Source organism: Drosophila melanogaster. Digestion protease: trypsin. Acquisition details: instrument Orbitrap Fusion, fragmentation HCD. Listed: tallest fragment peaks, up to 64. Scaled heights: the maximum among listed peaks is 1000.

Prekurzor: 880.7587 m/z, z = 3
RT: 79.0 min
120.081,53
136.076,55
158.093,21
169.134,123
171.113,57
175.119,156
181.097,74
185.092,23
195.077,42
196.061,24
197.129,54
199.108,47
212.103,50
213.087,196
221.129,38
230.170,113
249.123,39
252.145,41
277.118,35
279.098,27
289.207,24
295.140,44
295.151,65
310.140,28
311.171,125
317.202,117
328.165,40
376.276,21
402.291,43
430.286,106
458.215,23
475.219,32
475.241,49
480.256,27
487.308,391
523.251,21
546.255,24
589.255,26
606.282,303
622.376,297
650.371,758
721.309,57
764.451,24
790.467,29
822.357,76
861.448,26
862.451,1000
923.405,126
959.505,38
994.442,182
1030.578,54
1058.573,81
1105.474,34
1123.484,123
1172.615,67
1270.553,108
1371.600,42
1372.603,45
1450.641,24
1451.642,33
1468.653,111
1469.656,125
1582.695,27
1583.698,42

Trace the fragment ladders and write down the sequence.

The precursor at m/z 880.7587 with charge 3+ has a neutral mass of 2639.254 Da.

In the y series, reading runs from the C-terminus and begins at water plus a proton (19.018):
y1 175.119: +156.101 = R
y3 475.241: +300.122 = possibly H + Y, or N + W (order not shown)
y4 606.282: +131.041 = M
y5 721.309: +115.027 = D
y6 822.357: +101.048 = T
y7 923.405: +101.048 = T
y8 994.442: +71.037 = A
y9 1123.484: +129.042 = E
y10 1270.553: +147.069 = F
y11 1371.600: +101.047 = T
y12 1468.653: +97.053 = P
y13 1582.695: +114.042 = N
Delta mass, final y ion to intact peptide (MH+): 1057.57 = residues left unassigned

Starting from a proton (1.007), the b series reads from the N-terminus:
b1 317.202: +316.195 = S with the terminal +229.16
b2 430.286: +113.084 = L/I
b3 487.308: +57.022 = G
b4 650.371: +163.063 = Y
b6 862.451: +212.080 = possibly D + P (order not shown)
b7 959.505: +97.054 = P
b8 1058.573: +99.068 = V
b9 1172.615: +114.042 = N

From these steps alone: [TMT6plex]-SLGY(212.080 Da)PVNPTFEATTDM(300.122 Da)R. Read L as L or I.

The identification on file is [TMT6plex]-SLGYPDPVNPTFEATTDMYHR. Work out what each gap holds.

212.080: PD, 212.080 by calculation
300.122: YH, 300.122 by calculation
The peptide's calculated mass is 2639.253 Da.

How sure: 99%
Annotated peaks:
imm. F	120.081
imm. Y	136.076
y(1)-NH3+	158.093
internal PV-CO	169.134
internal LG	171.113
y(1)+	175.119
internal PT-H2O	181.097
internal PD-CO	185.092
internal PV	197.129
internal PT	199.108
internal NP	212.103
internal PD	213.087
internal TF-CO	221.129
whole tag	230.170
internal TF	249.123
internal FE	277.118
a(1)+	289.207
y(2)-NH3+	295.151
internal PDP	310.140
internal PVN	311.171
b(1)+	317.202
a(2)+	402.291
b(2)+	430.286
y(3)-NH3+	458.215
internal PTFE	475.219
y(3)+	475.241
b(3)+	487.308
internal PDPVN	523.251
internal PTFEA	546.255
y(4)-NH3+	589.255
y(4)+	606.282
a(4)+	622.376
b(4)+	650.371
y(5)+	721.309
y(6)+	822.357
b(6)+	862.451
y(7)+	923.405
b(7)+	959.505
y(8)+	994.442
a(8)+	1030.578
b(8)+	1058.573
y(9)-H2O+	1105.474
y(9)+	1123.484
b(9)+	1172.615
y(10)+	1270.553
y(11)+	1371.600
y(11)+ M+1	1372.603
y(12)-H2O+	1450.641
y(12)-H2O+ M+1	1451.642
y(12)+	1468.653
y(12)+ M+1	1469.656
y(13)+	1582.695
y(13)+ M+1	1583.698